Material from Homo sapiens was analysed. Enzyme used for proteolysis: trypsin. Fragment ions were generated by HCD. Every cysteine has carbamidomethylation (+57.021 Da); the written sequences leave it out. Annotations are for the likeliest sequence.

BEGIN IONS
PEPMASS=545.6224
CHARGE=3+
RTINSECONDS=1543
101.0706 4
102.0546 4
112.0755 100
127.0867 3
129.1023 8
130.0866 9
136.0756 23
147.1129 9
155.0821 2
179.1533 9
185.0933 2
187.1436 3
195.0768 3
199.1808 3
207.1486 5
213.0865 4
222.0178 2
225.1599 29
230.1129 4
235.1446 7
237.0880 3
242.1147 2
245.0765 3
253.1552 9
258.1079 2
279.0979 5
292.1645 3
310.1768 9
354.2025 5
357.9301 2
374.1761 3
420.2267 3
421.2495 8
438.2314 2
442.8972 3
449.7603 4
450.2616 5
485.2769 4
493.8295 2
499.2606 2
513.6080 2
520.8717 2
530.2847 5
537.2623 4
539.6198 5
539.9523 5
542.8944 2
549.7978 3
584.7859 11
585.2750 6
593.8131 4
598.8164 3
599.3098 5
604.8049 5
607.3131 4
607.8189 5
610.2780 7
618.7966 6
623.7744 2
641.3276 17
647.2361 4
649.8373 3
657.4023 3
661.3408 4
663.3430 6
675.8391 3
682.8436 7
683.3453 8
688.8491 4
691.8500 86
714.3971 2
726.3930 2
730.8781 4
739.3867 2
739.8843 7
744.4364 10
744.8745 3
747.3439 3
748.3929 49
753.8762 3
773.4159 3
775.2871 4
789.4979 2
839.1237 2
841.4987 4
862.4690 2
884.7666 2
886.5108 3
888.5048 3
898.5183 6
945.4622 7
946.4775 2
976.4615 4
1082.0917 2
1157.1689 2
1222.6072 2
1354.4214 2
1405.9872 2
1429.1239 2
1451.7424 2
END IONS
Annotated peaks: 147.1129 [y1 +K] | 310.1768 [y2 +Y] | 438.2314 [y3 +Q] | 610.2780 [y5 +GD] | 747.3439 [y6 +H] | 374.1761 [y6(2+)] | 584.7859 [y10(2+)] | 641.3276 [y11(2+) +I] | 691.8500 [y12(2+) +T] | 748.3929 [y13(2+) +I] | 499.2606 [y13(3+)] | 253.1552 [b2 +(+42.01)-PI] | 354.2025 [b3 +T] | 888.5048 [b8] | 599.3098 [b11(2+) +HGD] | 663.3430 [b12(2+) +Q] | 744.8745 [b13(2+) +Y] | 129.1023 [y1-H2O] | 130.0866 [y1-NH3] | 292.1645 [y2-H2O] | 420.2267 [y3-H2O] | 682.8436 [y12-H2O(2+)] | 683.3453 [y12-NH3(2+)] | 739.3867 [y13-H2O(2+)] | 739.8843 [y13-NH3(2+)] | 235.1446 [b2-H2O] | 112.0755 [a1] | 225.1599 [a2] | 539.6198 [parent-H2O(3+)] | 101.0706 [imm Q] | 136.0756 [imm Y] | 539.9523 [parent-H2O(3+)+i]
Top candidate: (+42.01)-PITIGRHAHGDQYK - 90%
Monoisotopic mass: 1633.8325 Da; Protein match: Isocitrate dehydrogenase [NADP], mitochondrial (IDH2, P48735); Location: 167-180; Taxon: Homo sapiens; Stretches of unproven order: G5-A8, G10-D11